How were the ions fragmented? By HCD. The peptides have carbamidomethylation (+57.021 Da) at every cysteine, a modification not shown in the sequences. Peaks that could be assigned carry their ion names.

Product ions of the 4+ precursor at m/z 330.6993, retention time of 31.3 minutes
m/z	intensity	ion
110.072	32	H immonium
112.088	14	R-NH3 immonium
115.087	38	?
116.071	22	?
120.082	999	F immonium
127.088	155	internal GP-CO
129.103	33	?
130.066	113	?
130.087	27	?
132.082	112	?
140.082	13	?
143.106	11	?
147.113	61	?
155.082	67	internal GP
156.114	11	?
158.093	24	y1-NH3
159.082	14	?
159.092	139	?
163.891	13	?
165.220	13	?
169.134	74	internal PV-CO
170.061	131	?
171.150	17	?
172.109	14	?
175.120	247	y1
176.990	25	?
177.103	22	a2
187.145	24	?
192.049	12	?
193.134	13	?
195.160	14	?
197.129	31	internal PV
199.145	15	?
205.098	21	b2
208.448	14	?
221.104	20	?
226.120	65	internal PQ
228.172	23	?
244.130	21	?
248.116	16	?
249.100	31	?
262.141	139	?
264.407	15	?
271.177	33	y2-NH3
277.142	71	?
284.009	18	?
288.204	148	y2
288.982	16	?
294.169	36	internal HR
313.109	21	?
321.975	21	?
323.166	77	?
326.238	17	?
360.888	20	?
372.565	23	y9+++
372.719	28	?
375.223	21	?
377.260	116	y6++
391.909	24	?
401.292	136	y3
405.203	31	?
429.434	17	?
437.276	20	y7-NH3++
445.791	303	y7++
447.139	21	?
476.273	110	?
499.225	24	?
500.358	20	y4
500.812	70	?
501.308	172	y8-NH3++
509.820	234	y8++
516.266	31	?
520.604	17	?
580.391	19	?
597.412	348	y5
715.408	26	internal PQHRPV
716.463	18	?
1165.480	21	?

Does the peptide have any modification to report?
Nope.

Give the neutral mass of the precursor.
(m/z − 1.00728) × 4 = 1318.768 Da.

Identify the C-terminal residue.
Arginine, i.e. R.

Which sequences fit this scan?
1. FGPQHRPVILR (firm)

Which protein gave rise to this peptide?
Fermitin family homolog 3 (FERMT3, Q86UX7), residues 93 to 103.

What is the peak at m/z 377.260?
It is y6++ at m/z 377.260: the last 6 residues (RPVILR), charge 2+.